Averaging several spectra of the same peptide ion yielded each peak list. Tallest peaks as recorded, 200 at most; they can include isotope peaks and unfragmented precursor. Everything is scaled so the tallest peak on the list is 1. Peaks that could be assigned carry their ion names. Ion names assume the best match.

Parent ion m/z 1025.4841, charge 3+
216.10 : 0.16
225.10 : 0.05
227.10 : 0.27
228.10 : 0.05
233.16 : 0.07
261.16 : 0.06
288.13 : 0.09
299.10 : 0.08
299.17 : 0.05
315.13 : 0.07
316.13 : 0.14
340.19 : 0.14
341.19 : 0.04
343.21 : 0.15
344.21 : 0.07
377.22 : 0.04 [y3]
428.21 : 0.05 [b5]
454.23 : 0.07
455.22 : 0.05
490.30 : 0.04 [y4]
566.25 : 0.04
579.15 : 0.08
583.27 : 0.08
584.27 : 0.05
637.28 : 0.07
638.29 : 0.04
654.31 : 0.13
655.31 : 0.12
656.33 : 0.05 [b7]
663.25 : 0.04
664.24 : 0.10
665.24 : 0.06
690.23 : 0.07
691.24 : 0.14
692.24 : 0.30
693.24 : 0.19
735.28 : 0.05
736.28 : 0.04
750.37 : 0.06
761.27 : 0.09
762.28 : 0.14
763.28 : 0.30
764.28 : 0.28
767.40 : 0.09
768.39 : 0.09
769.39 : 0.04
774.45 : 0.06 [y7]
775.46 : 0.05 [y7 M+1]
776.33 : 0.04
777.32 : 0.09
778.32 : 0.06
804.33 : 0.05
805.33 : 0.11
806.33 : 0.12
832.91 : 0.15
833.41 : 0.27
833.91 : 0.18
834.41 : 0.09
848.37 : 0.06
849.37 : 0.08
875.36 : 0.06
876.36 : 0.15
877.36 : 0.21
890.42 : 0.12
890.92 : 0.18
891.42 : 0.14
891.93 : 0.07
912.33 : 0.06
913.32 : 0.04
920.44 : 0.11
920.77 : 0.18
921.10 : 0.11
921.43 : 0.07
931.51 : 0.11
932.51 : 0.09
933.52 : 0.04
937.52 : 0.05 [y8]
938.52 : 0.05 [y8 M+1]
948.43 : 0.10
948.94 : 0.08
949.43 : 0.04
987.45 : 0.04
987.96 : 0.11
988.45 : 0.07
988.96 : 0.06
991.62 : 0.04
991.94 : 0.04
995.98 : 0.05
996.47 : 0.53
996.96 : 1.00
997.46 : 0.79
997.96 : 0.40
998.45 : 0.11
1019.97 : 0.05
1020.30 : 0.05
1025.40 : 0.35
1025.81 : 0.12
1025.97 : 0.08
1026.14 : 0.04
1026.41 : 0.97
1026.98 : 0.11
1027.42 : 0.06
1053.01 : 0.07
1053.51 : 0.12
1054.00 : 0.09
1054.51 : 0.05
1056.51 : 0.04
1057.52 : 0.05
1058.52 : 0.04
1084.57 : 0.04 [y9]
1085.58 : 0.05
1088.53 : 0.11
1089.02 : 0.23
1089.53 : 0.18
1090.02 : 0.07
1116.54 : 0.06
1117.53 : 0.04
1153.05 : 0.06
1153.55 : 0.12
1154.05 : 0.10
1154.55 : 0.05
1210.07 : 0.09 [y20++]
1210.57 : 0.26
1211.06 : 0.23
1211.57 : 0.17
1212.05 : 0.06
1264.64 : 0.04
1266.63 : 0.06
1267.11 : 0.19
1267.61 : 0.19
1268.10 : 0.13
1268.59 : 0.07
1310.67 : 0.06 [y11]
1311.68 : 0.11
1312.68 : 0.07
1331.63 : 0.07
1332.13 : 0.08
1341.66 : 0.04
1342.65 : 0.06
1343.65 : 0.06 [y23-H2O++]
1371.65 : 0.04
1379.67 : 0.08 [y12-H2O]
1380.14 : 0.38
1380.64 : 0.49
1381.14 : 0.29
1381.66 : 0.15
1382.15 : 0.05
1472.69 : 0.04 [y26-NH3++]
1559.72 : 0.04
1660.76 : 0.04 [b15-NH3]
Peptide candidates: {"LAN[+0.9840]AGLDYYNHN[+0.9840]LDTSPEFYGNIITTR": "45%", "LAN[+0.9840]AGLDYYN[+0.9840]HNLDTSPEFYGNIITTR": "35%", "LANAGLDYYN[+0.9840]HN[+0.9840]LDTSPEFYGNIITTR": "10%"}
Organism: Escherichia coli

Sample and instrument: Sample species: Escherichia coli. These are HCD spectra.